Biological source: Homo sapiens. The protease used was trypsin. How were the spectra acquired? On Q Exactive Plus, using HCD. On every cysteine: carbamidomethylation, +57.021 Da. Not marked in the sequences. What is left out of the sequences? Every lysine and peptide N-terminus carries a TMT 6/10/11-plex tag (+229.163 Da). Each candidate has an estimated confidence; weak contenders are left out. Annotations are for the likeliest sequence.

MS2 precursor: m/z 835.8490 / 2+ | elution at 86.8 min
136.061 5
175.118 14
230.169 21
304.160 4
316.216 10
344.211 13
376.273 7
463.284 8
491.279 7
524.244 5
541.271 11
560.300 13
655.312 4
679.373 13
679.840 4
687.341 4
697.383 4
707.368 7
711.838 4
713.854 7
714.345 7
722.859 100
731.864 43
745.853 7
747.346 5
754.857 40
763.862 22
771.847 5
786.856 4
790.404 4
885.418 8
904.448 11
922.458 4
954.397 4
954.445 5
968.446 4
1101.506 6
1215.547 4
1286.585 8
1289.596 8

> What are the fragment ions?
175.12,y1 +R
304.16,y2 +E
344.21,b1 +N
491.28,b2 +F
541.27,y5-CH4SO
655.31,y6-CH4SO
560.30,b3-H3PO4
707.37,b4-H3PO4
968.45,b6-H3PO4
316.22,a1
463.28,a2
786.86,p-H3PO4(2+)
230.17,tag ion

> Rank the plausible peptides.
  NFS[Phospho]FM[Oxidation]NPGM[Oxidation]ER | 98%

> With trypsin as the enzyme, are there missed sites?
It has none.